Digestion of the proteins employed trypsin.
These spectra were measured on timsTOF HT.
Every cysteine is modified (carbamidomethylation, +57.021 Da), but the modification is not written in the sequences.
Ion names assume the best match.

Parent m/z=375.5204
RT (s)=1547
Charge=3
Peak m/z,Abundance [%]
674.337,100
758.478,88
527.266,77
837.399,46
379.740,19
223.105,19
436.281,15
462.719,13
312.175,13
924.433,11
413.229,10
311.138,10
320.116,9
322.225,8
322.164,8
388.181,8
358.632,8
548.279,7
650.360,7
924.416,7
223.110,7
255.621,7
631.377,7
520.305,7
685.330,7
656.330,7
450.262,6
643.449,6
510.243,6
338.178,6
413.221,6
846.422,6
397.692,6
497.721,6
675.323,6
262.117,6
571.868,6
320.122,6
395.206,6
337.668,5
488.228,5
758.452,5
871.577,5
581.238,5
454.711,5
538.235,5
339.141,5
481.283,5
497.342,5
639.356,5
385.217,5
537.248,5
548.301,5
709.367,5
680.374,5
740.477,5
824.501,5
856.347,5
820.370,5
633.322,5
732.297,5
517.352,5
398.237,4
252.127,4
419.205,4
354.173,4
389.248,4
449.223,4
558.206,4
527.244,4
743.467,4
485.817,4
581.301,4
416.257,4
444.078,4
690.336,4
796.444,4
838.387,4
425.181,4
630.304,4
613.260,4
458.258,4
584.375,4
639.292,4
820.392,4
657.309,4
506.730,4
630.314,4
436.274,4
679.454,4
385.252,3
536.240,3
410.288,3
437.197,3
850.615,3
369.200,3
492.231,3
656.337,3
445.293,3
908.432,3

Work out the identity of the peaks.
m/z 674.34: y(5)
m/z 527.27: y(4)
m/z 837.40: y(6)
m/z 462.72: y(7)²⁺
m/z 312.18: y(2)
m/z 924.43: y(7)
m/z 413.23: y(3)
m/z 255.62: y(4)-NH3²⁺
m/z 656.33: y(5)-H2O
m/z 510.24: y(4)-NH3
m/z 497.72: y(8)-NH3²⁺
m/z 337.67: y(5)²⁺
m/z 820.37: y(6)-NH3
m/z 419.21: y(6)²⁺
m/z 425.18: int(YFN)
m/z 657.31: y(5)-NH3

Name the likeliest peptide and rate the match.
  LSSYFNTHR (confidence 99%)

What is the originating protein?
glycogen phosphorylase (NEF87_001504, A0ABY6HNY2), residues 537 to 545.

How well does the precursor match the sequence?
Taking 375.5210 as the calculated m/z, the error equals -1.5 ppm.